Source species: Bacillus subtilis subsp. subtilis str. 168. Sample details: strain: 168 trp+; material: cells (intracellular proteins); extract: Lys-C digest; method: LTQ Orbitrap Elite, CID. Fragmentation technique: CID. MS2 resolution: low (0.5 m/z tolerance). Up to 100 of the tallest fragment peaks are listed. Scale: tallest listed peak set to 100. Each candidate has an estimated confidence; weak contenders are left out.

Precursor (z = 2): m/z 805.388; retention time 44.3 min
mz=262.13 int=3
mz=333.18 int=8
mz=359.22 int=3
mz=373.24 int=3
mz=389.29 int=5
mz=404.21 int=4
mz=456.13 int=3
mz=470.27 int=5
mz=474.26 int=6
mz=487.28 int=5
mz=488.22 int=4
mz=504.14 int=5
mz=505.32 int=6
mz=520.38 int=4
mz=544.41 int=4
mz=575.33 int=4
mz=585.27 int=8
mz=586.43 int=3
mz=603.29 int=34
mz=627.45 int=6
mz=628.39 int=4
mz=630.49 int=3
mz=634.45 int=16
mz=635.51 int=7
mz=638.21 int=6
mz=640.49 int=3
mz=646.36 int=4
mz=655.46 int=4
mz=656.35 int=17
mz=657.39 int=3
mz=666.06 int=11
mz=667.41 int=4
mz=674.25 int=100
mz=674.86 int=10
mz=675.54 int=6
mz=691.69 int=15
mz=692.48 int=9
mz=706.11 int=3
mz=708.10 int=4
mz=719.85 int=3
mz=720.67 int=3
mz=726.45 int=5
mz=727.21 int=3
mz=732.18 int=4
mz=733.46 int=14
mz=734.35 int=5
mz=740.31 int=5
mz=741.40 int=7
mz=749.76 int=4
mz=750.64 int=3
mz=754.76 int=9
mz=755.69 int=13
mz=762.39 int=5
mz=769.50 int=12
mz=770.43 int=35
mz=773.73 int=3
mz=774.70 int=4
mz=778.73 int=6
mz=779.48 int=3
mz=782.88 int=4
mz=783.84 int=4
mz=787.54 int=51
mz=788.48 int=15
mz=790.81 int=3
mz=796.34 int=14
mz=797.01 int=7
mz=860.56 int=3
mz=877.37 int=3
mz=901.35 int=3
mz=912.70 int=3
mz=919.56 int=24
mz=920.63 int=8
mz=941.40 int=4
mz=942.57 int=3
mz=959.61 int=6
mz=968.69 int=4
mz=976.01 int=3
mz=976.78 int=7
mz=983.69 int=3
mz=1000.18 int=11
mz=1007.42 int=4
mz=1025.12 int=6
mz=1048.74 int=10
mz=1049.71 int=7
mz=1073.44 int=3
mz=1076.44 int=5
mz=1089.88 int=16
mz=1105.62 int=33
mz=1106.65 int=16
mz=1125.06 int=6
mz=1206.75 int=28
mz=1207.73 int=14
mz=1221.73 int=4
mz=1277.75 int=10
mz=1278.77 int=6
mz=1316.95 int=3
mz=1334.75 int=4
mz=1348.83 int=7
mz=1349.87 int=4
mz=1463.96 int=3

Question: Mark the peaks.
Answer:
y3+	389.29
y4+	520.38
y5+	634.45
y6+	733.46
y7+	919.56
y8+	1048.74
y9+	1105.62
y10+	1206.75
y11+	1277.75
y12+	1348.83
y12++	674.86
b3+	333.18
b4+	404.21
b5+	505.32
b11+	1221.73
b12+	1334.75
y12-H2O++	666.06
b5-H2O+	487.28
b6-H2O+	544.41
b8-NH3+	860.56
b9-NH3+	959.61
prec-H2O++	796.34
y5+ iso1	635.51
y6+ iso1	734.35
y7+ iso1	920.63
y8+ iso1	1049.71
y9+ iso1	1106.65
y10+ iso1	1207.73
y11+ iso1	1278.77
y12+ iso1	1349.87

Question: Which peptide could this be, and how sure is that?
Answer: FNAATGEWVNMIEK
Confidence in the match: almost certain, 99%
Next best: none close

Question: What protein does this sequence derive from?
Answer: Chaperonin GroEL (groEL, P28598), residues 475 to 488.